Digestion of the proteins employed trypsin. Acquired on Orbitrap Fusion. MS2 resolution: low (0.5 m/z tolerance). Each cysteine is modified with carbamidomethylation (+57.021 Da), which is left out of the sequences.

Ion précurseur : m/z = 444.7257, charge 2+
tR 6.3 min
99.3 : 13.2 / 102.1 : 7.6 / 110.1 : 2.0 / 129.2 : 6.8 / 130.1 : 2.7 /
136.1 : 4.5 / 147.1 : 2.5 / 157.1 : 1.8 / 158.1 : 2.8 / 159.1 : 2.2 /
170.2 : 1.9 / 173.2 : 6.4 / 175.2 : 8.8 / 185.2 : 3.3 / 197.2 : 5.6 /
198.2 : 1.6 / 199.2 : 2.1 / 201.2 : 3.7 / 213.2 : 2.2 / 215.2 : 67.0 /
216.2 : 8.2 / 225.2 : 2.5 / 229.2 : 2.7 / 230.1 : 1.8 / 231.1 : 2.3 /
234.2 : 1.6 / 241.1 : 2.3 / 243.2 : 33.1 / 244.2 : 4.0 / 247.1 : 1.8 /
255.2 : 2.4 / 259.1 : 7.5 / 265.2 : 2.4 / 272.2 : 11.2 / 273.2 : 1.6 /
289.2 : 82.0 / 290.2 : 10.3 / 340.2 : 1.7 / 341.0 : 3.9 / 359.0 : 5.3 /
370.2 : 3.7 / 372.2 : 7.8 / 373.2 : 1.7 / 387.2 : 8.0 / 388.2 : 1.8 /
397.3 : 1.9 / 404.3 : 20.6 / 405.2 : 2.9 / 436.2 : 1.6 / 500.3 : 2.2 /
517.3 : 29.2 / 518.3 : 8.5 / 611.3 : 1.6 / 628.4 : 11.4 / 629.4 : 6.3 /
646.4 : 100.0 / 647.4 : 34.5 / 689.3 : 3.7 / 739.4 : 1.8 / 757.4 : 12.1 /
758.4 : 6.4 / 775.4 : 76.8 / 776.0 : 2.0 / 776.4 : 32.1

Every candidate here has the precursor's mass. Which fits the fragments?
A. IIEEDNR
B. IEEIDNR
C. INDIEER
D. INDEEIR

Option: B; peptide: IEEIDNR. Series b and y, matched ions: 5 for A, 10 for B, 4 for C and 4 for D.

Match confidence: 0.99
Fragment matches:
175.2 y1
289.2 y2
404.3 y3
517.3 y4
646.4 y5
775.4 y6
243.2 b2
372.2 b3
158.1 y1-NH3
272.2 y2-NH3
387.2 y3-NH3
500.3 y4-NH3
628.4 y5-H2O
757.4 y6-H2O
225.2 b2-H2O
215.2 a2
373.2 b3 M+1
388.2 y3-NH3 M+1
405.2 y3 M+1
518.3 y4 M+1
647.4 y5 M+1